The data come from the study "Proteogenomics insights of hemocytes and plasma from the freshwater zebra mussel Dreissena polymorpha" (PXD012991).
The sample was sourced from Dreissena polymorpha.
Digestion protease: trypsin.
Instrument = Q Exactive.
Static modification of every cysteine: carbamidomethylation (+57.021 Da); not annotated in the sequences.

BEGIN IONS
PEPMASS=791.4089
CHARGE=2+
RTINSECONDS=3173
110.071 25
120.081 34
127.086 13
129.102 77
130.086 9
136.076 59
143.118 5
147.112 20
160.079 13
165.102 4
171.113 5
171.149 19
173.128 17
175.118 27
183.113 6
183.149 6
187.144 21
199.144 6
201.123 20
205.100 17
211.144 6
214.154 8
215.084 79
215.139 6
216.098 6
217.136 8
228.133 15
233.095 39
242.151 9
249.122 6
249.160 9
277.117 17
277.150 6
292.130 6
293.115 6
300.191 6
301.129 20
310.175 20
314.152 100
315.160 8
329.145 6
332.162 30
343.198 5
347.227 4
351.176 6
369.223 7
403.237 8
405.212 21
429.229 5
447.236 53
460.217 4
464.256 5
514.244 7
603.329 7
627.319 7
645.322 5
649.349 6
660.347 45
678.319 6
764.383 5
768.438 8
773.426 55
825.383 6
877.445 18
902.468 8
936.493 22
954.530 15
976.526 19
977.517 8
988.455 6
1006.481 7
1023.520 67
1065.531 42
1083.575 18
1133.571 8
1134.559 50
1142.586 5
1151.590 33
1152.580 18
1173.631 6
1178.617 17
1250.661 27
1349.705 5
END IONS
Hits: {"MTVVQSYIGGVHYK": "almost certain, 99%"}
PTMs: none
Chemical formula: C72H112N18O20S
Calculated mass: 1580.8021 Da
Precursor mass error: +0.7 ppm
Bonds covered: 11 of 13
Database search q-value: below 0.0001
From protein: Cation-transporting P-type ATPase N-terminal domain-containing protein (DPMN_121501, A0A9D4JTL6)
Position in protein: 631-644
Organism: Dreissena polymorpha
Observed mass: 1580.803 Da
Fragment ions:
110.071  imm. H
129.102  y1-18
130.086  y1-17
136.076  imm. Y
143.118  IG-28 internal
147.112  y1
171.113  IG internal
171.149  VV-28 internal
173.128  TV-28 internal
183.113  TV-18 internal
199.144  VV internal
201.123  TV internal
205.100  a2
215.084  b2-18
216.098  QS internal
228.133  VQ internal
233.095  b2
300.191  TVV internal
301.129  HY internal
310.175  y2
314.152  b3-18
332.162  b3
351.176  GGVH internal
447.236  y3
603.329  y5
660.347  y6
773.426  y7
936.493  y8
1006.481  y9-17
1023.520  y9
1133.571  y10-18
1134.559  y10-17
1151.590  y10
1250.661  y11
1349.705  y12
Probable co-eluting peptide: IYQIYEGTAQIQR, charge 2, m/z 791.92; its peaks: y1 175.118, b3 405.212, y8 902.468, y9 1065.531, y10 1178.617